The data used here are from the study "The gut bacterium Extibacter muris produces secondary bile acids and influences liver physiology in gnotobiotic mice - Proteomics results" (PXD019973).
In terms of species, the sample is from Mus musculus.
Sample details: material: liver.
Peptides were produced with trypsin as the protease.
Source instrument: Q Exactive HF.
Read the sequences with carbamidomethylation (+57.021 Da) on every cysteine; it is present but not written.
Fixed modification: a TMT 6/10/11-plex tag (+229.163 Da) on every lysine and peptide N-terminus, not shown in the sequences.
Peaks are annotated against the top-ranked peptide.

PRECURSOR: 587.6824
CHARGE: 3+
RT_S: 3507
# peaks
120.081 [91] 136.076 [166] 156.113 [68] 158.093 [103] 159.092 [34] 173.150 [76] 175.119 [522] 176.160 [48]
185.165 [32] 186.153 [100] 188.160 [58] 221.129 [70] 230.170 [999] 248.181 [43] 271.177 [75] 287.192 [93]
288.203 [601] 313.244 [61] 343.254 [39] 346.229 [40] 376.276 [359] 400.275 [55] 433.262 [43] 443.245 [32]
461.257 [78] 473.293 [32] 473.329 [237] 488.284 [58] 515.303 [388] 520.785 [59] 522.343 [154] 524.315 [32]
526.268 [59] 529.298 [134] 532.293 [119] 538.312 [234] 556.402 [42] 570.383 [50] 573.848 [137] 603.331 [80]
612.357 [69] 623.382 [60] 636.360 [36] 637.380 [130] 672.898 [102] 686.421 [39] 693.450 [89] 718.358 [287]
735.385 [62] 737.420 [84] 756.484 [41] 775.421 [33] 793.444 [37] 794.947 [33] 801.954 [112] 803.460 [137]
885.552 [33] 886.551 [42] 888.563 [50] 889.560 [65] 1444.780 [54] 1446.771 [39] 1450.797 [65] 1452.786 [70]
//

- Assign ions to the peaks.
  {"y1": 175.12, "y2": 288.20, "y4": 488.28, "y6": 686.42, "y7^2": 522.34, "b1": 287.19, "b3": 461.26, "b4": 532.29, "b5": 603.33, "b6": 718.36, "b7^2": 538.31, "b9^2": 637.38, "b10^2": 672.90, "b11^2": 737.42, "y1-17": 158.09, "y2-17": 271.18, "b3-18": 443.25, "a2": 346.23, "a3": 433.26, "internal DK": 473.29, "internal KVV": 556.40, "cleaved tag": 230.17}

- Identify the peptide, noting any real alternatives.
  GSSAADKVVAEIR
ID confidence: firm, 99%

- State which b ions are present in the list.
  b1, b3, b4, b5, b6, b7, b9, b10 and b11.

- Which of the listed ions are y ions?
  y1, y2, y4, y6 and y7.